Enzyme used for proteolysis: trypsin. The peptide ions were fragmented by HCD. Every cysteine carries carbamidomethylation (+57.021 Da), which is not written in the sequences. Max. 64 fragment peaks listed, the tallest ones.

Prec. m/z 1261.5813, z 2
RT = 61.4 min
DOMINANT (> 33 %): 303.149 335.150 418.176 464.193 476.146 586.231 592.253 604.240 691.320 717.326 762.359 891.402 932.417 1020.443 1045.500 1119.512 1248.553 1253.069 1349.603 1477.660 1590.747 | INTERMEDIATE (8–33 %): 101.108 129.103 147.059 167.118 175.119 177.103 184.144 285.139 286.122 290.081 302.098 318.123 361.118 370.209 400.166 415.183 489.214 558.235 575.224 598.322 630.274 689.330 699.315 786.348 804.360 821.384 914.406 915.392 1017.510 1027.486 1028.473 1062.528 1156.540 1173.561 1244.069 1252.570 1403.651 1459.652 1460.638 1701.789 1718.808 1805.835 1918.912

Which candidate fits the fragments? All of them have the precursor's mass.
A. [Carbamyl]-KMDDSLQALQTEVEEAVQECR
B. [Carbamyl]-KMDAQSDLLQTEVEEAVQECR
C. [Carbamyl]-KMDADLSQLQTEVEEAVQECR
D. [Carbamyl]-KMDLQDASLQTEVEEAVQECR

Final answer: C, [Carbamyl]-KMDADLSQLQTEVEEAVQECR. For the b and y ions, the match counts are 19 for A, 20 for B, 26 for C and 19 for D.

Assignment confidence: 99%
Fragment annotation:
imm K: 101.108
y1: 175.119
b2-H2O: 285.139
b2-NH3: 286.122
internal-EC: 290.081
internal-DAD: 302.098
b2: 303.149
y2-NH3: 318.123
y2: 335.150
internal-QLQ: 370.209
b3-H2O: 400.166
internal-DADL: 415.183
b3: 418.176
y3: 464.193
b4: 489.214
y4-NH3: 575.224
b5-H2O: 586.231
y4: 592.253
b5: 604.240
a6: 689.330
y5: 691.320
b6-H2O: 699.315
b6: 717.326
y6: 762.359
b7-H2O: 786.348
b7: 804.360
y7: 891.402
b8-H2O: 914.406
b8-NH3: 915.392
b8: 932.417
a9: 1017.510
y8: 1020.443
b9-H2O: 1027.486
b9-NH3: 1028.473
b9: 1045.500
y9: 1119.512
b10-NH3: 1156.540
b10: 1173.561
y10: 1248.553
prec-H2O++: 1252.570
prec-NH3++: 1253.069
y11: 1349.603
b12: 1403.651
y12-H2O: 1459.652
y12-NH3: 1460.638
y12: 1477.660
y13: 1590.747
y14-NH3: 1701.789
y14: 1718.808
y15: 1805.835
y16: 1918.912